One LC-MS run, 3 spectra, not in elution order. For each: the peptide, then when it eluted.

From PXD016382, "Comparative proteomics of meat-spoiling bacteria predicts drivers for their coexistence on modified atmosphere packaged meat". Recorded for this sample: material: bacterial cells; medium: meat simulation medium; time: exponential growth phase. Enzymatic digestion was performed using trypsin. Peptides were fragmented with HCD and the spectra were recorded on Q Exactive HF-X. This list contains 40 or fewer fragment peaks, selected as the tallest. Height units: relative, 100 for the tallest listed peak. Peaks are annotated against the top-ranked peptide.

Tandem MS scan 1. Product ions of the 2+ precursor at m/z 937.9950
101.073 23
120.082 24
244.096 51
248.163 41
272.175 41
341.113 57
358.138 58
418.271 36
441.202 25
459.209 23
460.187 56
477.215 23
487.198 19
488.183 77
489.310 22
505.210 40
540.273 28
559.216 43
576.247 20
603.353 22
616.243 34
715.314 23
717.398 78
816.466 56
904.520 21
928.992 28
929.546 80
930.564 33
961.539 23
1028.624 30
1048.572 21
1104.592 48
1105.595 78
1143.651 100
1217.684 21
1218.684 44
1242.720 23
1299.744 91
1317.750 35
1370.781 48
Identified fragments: 1143.651 -> y11; 1299.744 -> y13; 929.546 -> y9; 717.398 -> y7; 488.183 -> b4-NH3; 358.138 -> b3; 341.113 -> b3-NH3; 816.466 -> y8; 244.096 -> b2; 1370.781 -> y14; 559.216 -> b5-NH3; 248.163 -> y2; 505.210 -> b4; 418.271 -> y4; 616.243 -> b6-NH3; 1028.624 -> y10; 928.992 -> parent-H2O²⁺; 120.082 -> imm. F; 715.314 -> b7-NH3; 101.073 -> a1; 1242.720 -> y12; 477.215 -> a4; 489.310 -> y5; 603.353 -> y6; 576.247 -> b5; 487.198 -> b4-H2O
Potential peptides:
1. QDNFAGVDVLVNNAGITK, near certain
Elution time: 54.9 minutes

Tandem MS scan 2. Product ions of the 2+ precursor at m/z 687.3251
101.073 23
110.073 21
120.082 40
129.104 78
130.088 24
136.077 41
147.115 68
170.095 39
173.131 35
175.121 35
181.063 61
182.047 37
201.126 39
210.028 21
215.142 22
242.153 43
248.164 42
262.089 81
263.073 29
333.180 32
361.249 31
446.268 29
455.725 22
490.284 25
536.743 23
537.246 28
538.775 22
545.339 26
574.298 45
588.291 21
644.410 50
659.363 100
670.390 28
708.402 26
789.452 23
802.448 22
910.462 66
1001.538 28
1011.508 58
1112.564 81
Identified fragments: 262.089 -> b2; 1112.564 -> y10; 129.104 -> y1-H2O; 147.115 -> y1; 910.462 -> y8; 1011.508 -> y9; 248.164 -> y2; 120.082 -> imm. F; 361.249 -> y3; 708.402 -> y6; 130.088 -> y1-NH3
Potential peptides:
1. NM[Oxidation]TTSDFAEITK, near certain
Elution time: 43.4 minutes

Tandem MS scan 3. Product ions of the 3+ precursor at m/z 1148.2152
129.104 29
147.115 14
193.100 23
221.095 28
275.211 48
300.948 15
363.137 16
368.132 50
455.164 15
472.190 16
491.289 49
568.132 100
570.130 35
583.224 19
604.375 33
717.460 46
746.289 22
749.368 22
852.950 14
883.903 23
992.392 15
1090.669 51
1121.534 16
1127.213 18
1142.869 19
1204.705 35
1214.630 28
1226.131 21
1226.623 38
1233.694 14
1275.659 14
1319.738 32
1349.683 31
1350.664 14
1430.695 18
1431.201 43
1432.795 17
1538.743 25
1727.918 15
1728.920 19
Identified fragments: 1090.669 -> y9; 368.132 -> b3; 491.289 -> y4; 275.211 -> y2; 717.460 -> y6; 1431.201 -> y24²⁺+i; 1226.623 -> y21²⁺+i; 1204.705 -> y10; 604.375 -> y5; 1319.738 -> y11; 129.104 -> y1-H2O; 221.095 -> b2; 193.100 -> a2; 746.289 -> b6; 1226.131 -> y21²⁺; 1728.920 -> y15-H2O; 583.224 -> b5; 1430.695 -> y24²⁺; 363.137 -> int(M[Oxidation]SQ); 455.164 -> b4; 992.392 -> b8; 1275.659 -> y22²⁺; 147.115 -> y1
Potential peptides:
1. GYM[Oxidation]SQYM[Oxidation]VTDNDKMEANLDNPYILITDKK, near certain
Elution time: 51.4 minutes